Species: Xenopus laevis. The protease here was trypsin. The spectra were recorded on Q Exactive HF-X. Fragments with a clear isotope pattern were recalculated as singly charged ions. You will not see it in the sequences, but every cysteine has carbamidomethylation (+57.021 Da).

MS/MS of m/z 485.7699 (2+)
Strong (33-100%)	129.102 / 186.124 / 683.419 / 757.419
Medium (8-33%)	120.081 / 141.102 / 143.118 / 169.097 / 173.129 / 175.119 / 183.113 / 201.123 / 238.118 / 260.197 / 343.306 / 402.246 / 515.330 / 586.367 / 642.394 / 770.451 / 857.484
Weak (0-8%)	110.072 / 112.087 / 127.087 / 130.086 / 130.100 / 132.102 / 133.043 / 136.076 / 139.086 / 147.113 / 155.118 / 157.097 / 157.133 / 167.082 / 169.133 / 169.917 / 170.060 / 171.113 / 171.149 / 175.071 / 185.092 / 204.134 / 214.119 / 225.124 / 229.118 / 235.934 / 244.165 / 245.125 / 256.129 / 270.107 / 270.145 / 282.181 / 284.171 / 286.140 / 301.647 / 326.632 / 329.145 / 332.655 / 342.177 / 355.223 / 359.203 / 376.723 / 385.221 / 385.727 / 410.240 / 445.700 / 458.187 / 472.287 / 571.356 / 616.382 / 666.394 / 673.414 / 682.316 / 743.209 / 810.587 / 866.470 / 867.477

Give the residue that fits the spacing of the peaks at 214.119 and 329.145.
The distance between the peaks is 115.026, which fits the residue mass of aspartate (D), 115.027.

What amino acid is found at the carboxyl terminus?
R, that is, arginine.

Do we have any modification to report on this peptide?
Modifications to report: none.

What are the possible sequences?
  NVDAVLPSR [99%]

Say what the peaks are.
ion	m/z
y(1)	175.119
y(3)	359.203
y(4)	472.287
y(5)	571.356
y(6)	642.394
y(7)	757.419
b(2)	214.119
b(3)	329.145
y(2)-NH3	245.125
y(3)-NH3	342.177
a(2)	186.124
imm(R-NH3)	112.087

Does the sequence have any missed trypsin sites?
Missed cleavages: none.

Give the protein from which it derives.
Vitronectin (vtn.L, C5H606), residues 320 to 328; the same sequence is also encoded elsewhere (other genes: 1).

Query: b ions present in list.
b2 and b3.